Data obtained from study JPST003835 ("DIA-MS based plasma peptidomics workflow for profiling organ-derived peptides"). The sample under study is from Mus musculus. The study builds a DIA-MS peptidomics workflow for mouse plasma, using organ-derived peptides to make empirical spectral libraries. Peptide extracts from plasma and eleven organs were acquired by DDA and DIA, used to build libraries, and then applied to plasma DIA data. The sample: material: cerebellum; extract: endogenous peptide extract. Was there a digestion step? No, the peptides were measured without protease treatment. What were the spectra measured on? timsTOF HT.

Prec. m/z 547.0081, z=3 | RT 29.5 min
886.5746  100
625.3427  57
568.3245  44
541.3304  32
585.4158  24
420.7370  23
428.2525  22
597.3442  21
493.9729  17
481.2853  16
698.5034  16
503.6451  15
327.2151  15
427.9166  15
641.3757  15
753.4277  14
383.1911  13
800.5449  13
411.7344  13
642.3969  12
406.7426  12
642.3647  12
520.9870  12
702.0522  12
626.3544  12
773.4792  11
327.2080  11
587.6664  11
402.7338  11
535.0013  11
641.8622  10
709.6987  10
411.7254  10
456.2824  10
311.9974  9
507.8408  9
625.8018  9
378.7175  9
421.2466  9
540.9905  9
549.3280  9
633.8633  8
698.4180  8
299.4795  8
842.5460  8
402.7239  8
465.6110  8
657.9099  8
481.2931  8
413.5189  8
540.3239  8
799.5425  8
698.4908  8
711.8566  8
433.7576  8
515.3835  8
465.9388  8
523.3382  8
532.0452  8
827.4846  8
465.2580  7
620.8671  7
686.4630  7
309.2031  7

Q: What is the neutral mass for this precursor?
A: Mass (neutral) 1638.002 Da, computed as (m/z − 1.00728) × 3.

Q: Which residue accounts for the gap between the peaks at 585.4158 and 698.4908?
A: Delta = 113.0750; match: leucine or isoleucine (L/I) (residue mass 113.0841).

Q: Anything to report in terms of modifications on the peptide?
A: No reportable modification.

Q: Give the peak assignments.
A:
y5	585.4158
y6	698.4908
y7	799.5425
y8	886.5746
y9^2	507.8408
b3	327.2151
b5	481.2853
b6	568.3245
b7	625.3427
b8	753.4277
b9^2	420.7370
b13^2	641.3757
b3-18	309.2031
b9-18^2	411.7344
a6	540.3239
a7	597.3442
precursor-17^3	541.3304

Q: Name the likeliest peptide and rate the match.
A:
  RGLPGSGKSTLARLIL: 0.99